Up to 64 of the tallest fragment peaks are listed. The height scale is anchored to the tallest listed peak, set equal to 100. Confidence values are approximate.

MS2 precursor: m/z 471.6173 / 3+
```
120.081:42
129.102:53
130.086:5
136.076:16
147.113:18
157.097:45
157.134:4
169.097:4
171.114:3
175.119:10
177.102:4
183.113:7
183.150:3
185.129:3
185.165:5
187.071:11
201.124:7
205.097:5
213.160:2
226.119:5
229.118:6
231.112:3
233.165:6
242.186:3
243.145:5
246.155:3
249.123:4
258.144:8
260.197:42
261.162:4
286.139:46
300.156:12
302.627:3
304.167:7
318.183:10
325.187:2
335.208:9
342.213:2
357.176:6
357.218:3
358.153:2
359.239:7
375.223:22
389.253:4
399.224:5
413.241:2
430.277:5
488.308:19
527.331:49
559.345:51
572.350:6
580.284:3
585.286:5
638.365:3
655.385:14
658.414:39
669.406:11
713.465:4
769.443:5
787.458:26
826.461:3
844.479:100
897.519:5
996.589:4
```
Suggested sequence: VGFLVNKQPALAR
Confidence: 99%
PTMs: none
Theoretical neutral mass: 1411.8300 Da
Explained intensity: 31%
Source protein: Fibronectin type III-like domain-containing protein (LOC100820868, A0A0Q3EAL0)
Order not shown by the fragments: V1-G2, N6-K7
Explained peaks: 120.081 Imm-F, 129.102 a2, 157.097 b2, 175.119 y1, 246.155 y2, 304.167 b3, 318.183 internal-GFL, 342.213 y3-NH3, 359.239 y3, 430.277 y4, 527.331 y5, 638.365 y6-NH3, 655.385 y6, 897.519 y8, 996.589 y9

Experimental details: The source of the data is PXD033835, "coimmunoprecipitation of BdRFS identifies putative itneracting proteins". Sample source (organism): Brachypodium distachyon. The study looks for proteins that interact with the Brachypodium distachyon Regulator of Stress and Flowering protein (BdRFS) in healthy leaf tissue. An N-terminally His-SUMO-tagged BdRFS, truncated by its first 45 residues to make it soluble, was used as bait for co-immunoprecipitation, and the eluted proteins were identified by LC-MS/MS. The digesting enzyme was trypsin. The peptides were measured on Q Exactive HF. Where isotope peaks gave a fragment's charge, it was converted to its singly charged m/z.